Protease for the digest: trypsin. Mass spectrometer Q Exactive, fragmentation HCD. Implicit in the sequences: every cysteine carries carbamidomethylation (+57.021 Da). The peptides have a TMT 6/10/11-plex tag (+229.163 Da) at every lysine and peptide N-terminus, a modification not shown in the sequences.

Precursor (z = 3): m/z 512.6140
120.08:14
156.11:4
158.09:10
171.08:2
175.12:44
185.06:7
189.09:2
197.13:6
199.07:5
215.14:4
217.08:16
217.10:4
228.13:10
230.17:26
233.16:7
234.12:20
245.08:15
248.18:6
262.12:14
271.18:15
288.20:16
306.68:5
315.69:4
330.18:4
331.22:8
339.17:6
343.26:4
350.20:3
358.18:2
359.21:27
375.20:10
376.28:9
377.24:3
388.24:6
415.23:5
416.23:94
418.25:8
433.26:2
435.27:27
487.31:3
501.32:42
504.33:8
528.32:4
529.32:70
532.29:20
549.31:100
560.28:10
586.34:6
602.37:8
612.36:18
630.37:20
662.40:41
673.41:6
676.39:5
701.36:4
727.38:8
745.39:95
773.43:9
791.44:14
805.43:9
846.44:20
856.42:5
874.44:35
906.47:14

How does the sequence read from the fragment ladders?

With m/z 512.6140 and charge 3+, the precursor has a neutral mass of 1534.820 Da.

y ladder, read from the C-terminal end, beginning with water plus a proton (19.018):
y1 175.12: +156.10 = R
y2 288.20: +113.08 = L/I
y3 435.27: +147.07 = F
y4 549.31: +114.04 = N
y5 662.40: +113.09 = L/I
y6 791.44: +129.04 = E
y7 906.47: +115.03 = D
Subtracting the last y ion from MH+: 629.36 = an unassigned stretch

Take a proton (1.007) as the start and read the b series from the N-terminus:
b1 359.21: +358.20 = E with the terminal +229.16
b2 416.23: +57.02 = G
b3 529.32: +113.09 = L/I
b4 630.37: +101.05 = T
b5 745.39: +115.02 = D
b6 874.44: +129.05 = E

We match the spectrum to EGLTDEINFLR, calculated mass 1534.819 Da. Telling L from I takes more than these masses.

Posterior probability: 99%
Explained peaks: 175.12 y1; 288.20 y2; 435.27 y3; 549.31 y4; 662.40 y5; 791.44 y6; 906.47 y7; 359.21 b1; 416.23 b2; 529.32 b3; 630.37 b4; 745.39 b5; 874.44 b6; 158.09 y1-NH3; 271.18 y2-NH3; 418.25 y3-NH3; 532.29 y4-NH3; 773.43 y6-H2O; 612.36 b4-H2O; 727.38 b5-H2O; 856.42 b6-H2O; 331.22 a1; 388.24 a2; 501.32 a3; 602.37 a4; 846.44 a6; 189.09 int TD-CO; 197.13 int LT-H2O; 199.07 int TD-H2O; 215.14 int LT; 217.08 int TD; 228.13 int IN; 234.12 int NF-CO; 245.08 int DE; 262.12 int NF; 375.20 int INF; 120.08 Imm-F; 230.17 cleaved tag